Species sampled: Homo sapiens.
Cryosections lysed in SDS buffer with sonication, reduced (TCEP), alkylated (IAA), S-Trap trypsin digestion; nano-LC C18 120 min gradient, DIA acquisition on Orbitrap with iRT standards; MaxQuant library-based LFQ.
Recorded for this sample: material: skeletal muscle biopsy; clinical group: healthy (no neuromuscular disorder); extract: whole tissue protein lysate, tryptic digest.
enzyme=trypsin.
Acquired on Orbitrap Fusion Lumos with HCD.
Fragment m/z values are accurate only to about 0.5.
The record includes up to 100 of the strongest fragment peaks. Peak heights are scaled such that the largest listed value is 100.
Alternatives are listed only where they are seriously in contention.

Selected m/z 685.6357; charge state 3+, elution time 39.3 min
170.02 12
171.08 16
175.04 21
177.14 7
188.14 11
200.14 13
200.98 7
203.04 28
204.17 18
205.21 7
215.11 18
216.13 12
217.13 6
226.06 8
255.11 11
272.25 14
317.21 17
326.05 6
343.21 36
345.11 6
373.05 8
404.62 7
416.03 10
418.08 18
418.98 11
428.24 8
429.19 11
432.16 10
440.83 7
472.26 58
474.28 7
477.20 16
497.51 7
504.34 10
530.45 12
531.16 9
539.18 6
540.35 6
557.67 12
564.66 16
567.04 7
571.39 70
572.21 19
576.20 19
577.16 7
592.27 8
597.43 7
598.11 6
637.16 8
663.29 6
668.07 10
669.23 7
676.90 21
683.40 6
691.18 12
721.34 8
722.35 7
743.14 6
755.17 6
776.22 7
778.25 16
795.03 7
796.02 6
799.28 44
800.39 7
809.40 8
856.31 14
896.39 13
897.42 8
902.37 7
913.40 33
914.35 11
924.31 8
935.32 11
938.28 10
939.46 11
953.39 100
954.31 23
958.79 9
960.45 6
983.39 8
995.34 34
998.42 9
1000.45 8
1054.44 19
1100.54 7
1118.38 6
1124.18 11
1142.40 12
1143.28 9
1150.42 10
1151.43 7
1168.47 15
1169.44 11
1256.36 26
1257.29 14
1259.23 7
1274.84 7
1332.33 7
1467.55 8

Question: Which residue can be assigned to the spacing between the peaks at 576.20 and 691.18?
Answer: The interval measures 114.98 and matches aspartate (D), residue mass 115.03.

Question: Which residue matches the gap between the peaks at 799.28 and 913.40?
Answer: gap=114.12; residue=asparagine (N); residue mass=114.04

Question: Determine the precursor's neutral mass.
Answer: The value is 2053.885 Da, the product of (m/z − 1.00728) and 3.

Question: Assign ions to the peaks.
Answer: 175.04 (y1+), 200.14 (b2+), 255.11 (y2-NH3+), 272.25 (y2+), 326.05 (y3-NH3+), 343.21 (y3+), 416.03 (b4+), 472.26 (y4+), 531.16 (y9++), 571.39 (y5+), 572.21 (y5+ isotope), 576.20 (b5+), 577.16 (b5+ isotope), 691.18 (b6+), 778.25 (b7+), 799.28 (y7+), 800.39 (y7+ isotope), 896.39 (y8-NH3+), 897.42 (y8-NH3+ isotope), 913.40 (y8+), 914.35 (y8+ isotope), 938.28 (b8+), 983.39 (y17-H2O++), 995.34 (b9+), 1100.54 (y10-NH3+), 1142.40 (b10+), 1143.28 (b10+ isotope), 1256.36 (b11+), 1257.29 (b11+ isotope), 1467.55 (b13-NH3+)

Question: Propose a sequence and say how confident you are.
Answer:
- AKDTC[Carbamidomethyl]DSC[Carbamidomethyl]GFNIDVEAPR [0.99]

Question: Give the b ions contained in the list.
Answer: b2, b4, b5, b6, b7, b8, b9, b10 and b11.

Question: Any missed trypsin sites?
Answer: The chain stayed uncut after K2, which makes 1.

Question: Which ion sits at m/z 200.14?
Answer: The m/z 200.14 peak is b2+, meaning the first 2 residues (AK), charge 1+.